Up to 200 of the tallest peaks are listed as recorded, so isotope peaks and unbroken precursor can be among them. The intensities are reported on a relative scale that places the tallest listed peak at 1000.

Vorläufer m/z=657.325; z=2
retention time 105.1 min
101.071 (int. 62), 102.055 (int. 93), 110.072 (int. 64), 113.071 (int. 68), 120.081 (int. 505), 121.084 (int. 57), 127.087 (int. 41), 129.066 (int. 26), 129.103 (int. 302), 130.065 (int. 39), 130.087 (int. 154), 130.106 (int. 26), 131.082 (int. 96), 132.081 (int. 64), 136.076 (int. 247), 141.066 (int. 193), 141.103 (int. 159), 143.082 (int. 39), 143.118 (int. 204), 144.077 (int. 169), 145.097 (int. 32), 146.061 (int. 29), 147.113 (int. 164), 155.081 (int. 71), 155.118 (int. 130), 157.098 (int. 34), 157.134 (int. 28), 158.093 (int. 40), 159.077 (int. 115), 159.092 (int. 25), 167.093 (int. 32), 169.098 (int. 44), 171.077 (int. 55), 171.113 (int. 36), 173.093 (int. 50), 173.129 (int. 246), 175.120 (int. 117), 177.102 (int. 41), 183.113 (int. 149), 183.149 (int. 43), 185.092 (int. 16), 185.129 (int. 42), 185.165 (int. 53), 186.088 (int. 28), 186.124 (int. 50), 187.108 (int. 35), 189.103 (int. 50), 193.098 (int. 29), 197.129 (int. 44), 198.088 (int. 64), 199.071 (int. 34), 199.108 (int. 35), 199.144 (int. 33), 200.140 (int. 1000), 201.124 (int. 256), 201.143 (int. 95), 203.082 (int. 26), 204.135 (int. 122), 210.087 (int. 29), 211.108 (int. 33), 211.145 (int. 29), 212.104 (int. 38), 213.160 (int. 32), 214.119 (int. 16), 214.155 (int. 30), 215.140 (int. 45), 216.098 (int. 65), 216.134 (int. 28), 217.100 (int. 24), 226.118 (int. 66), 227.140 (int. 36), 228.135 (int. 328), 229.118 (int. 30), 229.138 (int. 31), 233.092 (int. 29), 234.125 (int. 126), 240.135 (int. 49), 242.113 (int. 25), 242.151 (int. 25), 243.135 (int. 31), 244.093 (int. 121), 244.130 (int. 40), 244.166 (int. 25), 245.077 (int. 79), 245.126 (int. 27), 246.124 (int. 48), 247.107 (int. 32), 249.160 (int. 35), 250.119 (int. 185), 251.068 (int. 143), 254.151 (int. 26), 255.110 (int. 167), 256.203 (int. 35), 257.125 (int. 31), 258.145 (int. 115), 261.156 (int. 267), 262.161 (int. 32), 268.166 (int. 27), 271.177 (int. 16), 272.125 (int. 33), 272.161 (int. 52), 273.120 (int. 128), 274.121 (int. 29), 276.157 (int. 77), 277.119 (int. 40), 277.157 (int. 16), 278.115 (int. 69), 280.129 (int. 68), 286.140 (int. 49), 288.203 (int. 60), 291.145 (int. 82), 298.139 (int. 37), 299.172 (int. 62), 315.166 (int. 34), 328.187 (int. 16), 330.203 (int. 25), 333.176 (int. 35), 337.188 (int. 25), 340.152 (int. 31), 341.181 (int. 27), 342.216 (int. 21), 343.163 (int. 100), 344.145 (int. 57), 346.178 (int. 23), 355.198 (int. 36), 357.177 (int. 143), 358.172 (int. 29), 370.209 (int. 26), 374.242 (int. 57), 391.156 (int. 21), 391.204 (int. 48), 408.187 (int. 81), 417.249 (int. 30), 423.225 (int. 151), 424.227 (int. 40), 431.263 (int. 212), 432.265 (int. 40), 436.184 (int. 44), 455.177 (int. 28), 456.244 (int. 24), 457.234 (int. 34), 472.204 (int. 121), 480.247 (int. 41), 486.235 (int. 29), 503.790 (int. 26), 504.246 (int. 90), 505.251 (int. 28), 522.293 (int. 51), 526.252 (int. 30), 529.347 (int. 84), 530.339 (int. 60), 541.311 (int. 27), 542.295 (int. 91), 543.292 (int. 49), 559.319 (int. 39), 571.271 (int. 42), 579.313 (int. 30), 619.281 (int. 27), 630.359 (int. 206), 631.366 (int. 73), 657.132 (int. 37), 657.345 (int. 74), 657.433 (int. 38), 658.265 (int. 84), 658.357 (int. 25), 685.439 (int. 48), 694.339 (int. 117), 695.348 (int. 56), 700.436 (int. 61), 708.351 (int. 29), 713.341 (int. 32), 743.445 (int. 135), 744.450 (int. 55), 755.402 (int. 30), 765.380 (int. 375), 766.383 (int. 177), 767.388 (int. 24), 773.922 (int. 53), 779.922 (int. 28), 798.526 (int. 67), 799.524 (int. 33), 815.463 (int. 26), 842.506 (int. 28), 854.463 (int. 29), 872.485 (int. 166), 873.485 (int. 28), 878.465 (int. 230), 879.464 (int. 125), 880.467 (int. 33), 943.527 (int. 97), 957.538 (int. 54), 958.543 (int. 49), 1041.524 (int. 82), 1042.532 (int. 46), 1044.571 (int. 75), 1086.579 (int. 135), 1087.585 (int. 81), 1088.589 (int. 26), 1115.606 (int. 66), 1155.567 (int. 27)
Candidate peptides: {"GTNYLAD(cam)VFEK": "favoured, 75%", "another sequence or form": "outside chance, 25%"}
Annotated peaks: 102.055 = immonium E | 120.081 = immonium F | 121.084 = immonium F isotope | 129.103 = y1-H2O | 130.087 = y1-NH3 | 130.106 = y1-H2O isotope | 131.082 = a2 | 136.076 = immonium Y | 141.066 = b2-H2O | 147.113 = y1 | 159.077 = b2 | 245.126 = a3 | 255.110 = b3-H2O | 258.145 = y2-H2O | 273.120 = b3 | 274.121 = b3 isotope | 276.157 = y2 | 277.157 = y2 isotope | 343.163 = int. AD(cam)V | 357.177 = int. LAD(cam) | 408.187 = a4 | 423.225 = y3 | 424.227 = y3 isotope | 436.184 = b4 | 456.244 = int. LAD(cam)V | 522.293 = y4 | 694.339 = y5 | 695.348 = y5 isotope | 765.380 = y6 | 766.383 = y6 isotope | 767.388 = y6 2nd isotope | 878.465 = y7 | 879.464 = y7 isotope | 880.467 = y7 2nd isotope | 1041.524 = y8 | 1042.532 = y8 isotope | 1155.567 = y9

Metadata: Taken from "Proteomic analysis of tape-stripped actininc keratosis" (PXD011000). Species of origin: Homo sapiens. The study evaluates tape stripping of the stratum corneum as a non-invasive way to profile the skin proteome in actinic keratosis. Tape strips from lesional and normal skin of five patients were analysed by label-free LC-MS/MS, each in two technical replicate injections. The digest was prepared with trypsin. Mass spectrometer Q Exactive, fragmentation HCD.